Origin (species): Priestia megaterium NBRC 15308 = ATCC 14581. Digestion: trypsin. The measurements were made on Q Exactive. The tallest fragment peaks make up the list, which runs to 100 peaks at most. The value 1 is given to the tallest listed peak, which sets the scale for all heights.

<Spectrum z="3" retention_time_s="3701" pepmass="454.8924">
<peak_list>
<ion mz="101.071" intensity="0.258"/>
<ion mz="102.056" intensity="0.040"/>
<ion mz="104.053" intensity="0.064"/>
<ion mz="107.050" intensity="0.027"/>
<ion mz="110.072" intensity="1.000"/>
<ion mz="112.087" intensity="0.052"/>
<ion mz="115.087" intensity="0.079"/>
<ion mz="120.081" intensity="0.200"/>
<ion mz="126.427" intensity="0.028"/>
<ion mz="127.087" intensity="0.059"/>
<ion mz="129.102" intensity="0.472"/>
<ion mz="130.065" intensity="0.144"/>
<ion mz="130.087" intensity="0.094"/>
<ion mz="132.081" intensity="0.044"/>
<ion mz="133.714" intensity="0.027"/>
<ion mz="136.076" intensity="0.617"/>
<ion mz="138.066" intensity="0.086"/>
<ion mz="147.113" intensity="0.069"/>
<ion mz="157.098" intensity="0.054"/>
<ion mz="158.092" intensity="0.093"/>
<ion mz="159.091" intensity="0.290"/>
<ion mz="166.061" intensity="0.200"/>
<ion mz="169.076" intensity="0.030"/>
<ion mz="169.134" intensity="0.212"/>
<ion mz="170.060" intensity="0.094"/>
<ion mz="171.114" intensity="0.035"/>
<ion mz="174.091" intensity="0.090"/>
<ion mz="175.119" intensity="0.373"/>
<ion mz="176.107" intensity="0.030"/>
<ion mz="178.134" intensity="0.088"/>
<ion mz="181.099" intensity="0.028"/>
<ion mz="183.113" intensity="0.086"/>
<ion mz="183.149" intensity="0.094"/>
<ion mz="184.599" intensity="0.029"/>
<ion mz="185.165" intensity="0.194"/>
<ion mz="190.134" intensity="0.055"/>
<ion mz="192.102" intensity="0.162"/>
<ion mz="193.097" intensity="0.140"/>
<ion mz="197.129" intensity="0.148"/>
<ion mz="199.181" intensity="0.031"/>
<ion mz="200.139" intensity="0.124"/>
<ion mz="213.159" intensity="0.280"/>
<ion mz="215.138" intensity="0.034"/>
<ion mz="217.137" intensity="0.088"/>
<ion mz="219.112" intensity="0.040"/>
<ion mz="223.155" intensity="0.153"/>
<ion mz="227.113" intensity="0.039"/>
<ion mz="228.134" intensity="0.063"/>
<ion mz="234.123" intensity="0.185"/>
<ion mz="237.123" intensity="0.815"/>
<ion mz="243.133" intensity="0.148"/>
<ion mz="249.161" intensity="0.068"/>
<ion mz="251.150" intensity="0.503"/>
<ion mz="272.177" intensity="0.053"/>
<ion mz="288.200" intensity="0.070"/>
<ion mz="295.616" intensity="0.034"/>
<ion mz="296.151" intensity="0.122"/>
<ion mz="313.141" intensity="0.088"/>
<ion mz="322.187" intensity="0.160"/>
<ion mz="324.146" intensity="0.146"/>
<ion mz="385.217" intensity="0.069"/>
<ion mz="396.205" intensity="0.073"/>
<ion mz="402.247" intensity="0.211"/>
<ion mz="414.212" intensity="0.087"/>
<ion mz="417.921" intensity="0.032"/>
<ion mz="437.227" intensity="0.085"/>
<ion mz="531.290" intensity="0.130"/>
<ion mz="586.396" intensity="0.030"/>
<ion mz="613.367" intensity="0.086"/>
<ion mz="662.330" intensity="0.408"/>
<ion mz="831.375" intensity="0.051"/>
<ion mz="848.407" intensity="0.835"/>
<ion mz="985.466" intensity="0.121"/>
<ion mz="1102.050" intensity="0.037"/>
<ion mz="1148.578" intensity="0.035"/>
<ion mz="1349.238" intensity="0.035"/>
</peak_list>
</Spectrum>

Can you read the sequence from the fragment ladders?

Neutral precursor mass: 1361.655 Da, from m/z 454.8924 at charge 3+.

y-ion series, C-terminus onward, starting at 19.018 (water plus a proton):
y1 175.119: +156.101 = R
y2 288.200: +113.081 = L/I
y3 402.247: +114.047 = N
y4 531.290: +129.043 = E
y5 662.330: +131.040 = M
y6 848.407: +186.077 = W
y7 985.466: +137.059 = H
Delta mass, final y ion to intact peptide (MH+): 377.20 = an open gap

Reading, N- to C-terminus: (377.20 Da)HWMENLR (unresolved stretches are given as masses). Mass does not tell L from I, so L stands for either.

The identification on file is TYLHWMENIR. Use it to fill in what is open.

377.20 = TYL (calculated 377.195)
The whole peptide comes to 1361.655 Da, against 1361.655 measured.

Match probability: 99%
Interpreted peaks:
- 175.119: y1+
- 288.200: y2+
- 402.247: y3+
- 531.290: y4+
- 662.330: y5+
- 848.407: y6+
- 985.466: y7+
- 158.092: y1-NH3+
- 385.217: y3-NH3+
- 831.375: y6-NH3+
- 237.123: a2+
- 200.139: int NI-CO
- 223.155: int LH-CO
- 228.134: int NI
- 251.150: int LH
- 296.151: int HW-CO
- 324.146: int HW
- 414.212: int YLH
- 437.227: int LHW
- 102.056: imm. E
- 104.053: imm. M
- 110.072: imm. H
- 112.087: imm. R-NH3
- 136.076: imm. Y
- 159.091: imm. W